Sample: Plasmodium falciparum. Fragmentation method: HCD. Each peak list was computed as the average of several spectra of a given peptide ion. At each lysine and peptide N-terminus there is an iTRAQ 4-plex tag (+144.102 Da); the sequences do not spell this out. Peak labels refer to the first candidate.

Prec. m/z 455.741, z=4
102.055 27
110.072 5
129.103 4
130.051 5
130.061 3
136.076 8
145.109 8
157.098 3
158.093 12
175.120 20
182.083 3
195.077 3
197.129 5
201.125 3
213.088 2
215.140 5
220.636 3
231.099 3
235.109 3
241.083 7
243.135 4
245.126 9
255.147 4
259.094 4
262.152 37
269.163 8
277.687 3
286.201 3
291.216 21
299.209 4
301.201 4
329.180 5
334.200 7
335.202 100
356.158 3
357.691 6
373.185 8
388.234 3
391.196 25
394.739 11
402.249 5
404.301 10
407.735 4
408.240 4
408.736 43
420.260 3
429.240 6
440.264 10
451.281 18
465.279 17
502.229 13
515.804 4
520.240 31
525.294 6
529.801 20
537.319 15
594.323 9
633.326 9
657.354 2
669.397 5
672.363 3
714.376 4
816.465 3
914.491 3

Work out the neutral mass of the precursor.
The calculation (m/z − 1.00728) × 4 returns 1818.935 Da.

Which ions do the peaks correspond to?
175.120 (y1), 262.152 (y2), 391.196 (y3), 520.240 (y4), 633.326 (y5), 277.687 (b2^2), 669.397 (b3), 335.202 (b3^2), 816.465 (b4), 408.736 (b4^2), 465.279 (b5^2), 529.801 (b6^2), 594.323 (b7^2), 158.093 (y1-NH3), 245.126 (y2-NH3), 373.185 (y3-H2O), 502.229 (y4-H2O), 215.140 (int(LE-CO)), 231.099 (int(EE-CO)), 241.083 (int(EE-H2O)), 243.135 (int(LE)), 259.094 (int(EE)), 388.234 (int(KD)), 102.055 (immonium E), 110.072 (immonium H), 145.109 (tag ion)

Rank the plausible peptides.
HKDFLEELEESR (very strong)

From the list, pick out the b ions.
b2, b3, b4, b5, b6 and b7.

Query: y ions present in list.
y1, y2, y3, y4 and y5.

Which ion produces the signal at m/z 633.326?
m/z 633.326, ion y5, the last 5 residues (LEESR), charge 1+.